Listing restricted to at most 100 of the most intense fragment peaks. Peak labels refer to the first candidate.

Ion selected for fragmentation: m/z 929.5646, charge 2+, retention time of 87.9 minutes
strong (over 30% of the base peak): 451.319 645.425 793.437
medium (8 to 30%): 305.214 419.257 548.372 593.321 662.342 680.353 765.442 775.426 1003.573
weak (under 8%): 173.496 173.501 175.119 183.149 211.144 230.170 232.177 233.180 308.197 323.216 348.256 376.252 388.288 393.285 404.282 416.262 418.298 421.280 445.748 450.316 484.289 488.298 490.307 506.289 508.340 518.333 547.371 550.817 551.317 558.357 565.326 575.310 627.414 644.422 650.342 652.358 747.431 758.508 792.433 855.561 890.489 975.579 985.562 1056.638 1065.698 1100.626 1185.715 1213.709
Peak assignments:
mz,ion
645.425,y3
793.437,b5
451.319,y1
680.353,b4
548.372,y2
1003.573,b7
765.442,a5
775.426,b5-H2O
593.321,b3
419.257,b1
305.214,whole tag
662.342,b4-H2O
855.561,y5
1213.709,b9
211.144,internal-LP
183.149,internal-LP-CO
890.489,b6
975.579,a7
506.289,b2
652.358,a4
1065.698,y7
627.414,y3-H2O
308.197,internal-PLP
1185.715,a9
758.508,y4
575.310,b3-H2O
421.280,internal-LPLP
565.326,a3
1100.626,b8
518.333,internal-PLPLP
985.562,b7-H2O
Best hit: (+304.21)-NSSSLPLPLPPK(+304.21) (prob. 0.99)
Modified residues: a TMTpro tag on the N-terminus and a TMTpro tag on K12; Elemental formula: C73[13C]14H146N16[15N]4O23; Calculated mass: 1857.1221 Da; Cleavages seen: 11 of 11; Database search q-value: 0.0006; From protein: Phosphatidylinositol 4,5-bisphosphate 3-kinase catalytic subunit beta isoform (Pik3cb, Q9Z1L0); Organism: Rattus norvegicus; Observed mass: 1857.115 Da; Order taken from the database: none

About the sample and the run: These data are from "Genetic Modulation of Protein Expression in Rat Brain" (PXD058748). The sample was sourced from Rattus norvegicus. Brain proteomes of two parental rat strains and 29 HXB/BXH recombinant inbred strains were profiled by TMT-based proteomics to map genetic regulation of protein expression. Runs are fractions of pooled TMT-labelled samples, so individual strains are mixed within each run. Recorded for this sample: material: whole brain. Protease used: trypsin. Precursors were fragmented using HCD; instrument: Orbitrap Fusion.